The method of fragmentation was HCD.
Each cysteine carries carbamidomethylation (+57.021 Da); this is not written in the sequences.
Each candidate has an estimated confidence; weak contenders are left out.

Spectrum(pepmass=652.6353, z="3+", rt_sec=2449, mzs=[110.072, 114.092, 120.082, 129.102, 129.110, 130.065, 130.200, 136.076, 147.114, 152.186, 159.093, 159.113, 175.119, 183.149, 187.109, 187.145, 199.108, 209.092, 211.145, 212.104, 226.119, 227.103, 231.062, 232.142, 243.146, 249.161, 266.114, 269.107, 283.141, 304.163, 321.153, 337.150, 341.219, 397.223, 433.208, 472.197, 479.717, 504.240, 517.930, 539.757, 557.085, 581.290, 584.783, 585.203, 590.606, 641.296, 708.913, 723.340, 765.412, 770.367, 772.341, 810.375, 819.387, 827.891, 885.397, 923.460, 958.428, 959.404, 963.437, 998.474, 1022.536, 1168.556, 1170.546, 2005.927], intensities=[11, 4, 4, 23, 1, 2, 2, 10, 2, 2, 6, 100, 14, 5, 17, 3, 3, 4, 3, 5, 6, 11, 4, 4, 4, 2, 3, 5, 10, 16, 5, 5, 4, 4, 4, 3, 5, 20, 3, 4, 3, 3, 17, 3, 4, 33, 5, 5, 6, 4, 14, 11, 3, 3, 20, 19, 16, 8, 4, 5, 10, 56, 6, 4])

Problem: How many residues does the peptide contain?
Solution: The peptide is 16 residues long.

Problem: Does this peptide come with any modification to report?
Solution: None to report.

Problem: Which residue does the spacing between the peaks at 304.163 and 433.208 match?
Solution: The gap amounts to 129.045; the matching residue is glutamate (E) at residue mass 129.043.

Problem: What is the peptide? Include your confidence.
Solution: SVDDENKPIWMHAEER, probability 99%

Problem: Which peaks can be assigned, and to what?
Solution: 175.119 (y1) | 304.163 (y2) | 433.208 (y3) | 504.240 (y4) | 641.296 (y5) | 321.153 (y5^2+) | 772.341 (y6) | 958.428 (y7) | 479.717 (y7^2+) | 1168.556 (y9) | 584.783 (y9^2+) | 770.367 (y12^2+) | 827.891 (y13^2+) | 590.606 (y14^3+) | 187.109 (b2) | 885.397 (b8) | 998.474 (b9) | 819.387 (y13-17^2+) | 159.113 (a2) | 183.149 (internal PI-28) | 211.145 (internal PI) | 231.062 (internal DD) | 243.146 (internal NK) | 269.107 (internal MH) | 397.223 (internal PIW) | 110.072 (imm. H) | 159.093 (imm. W)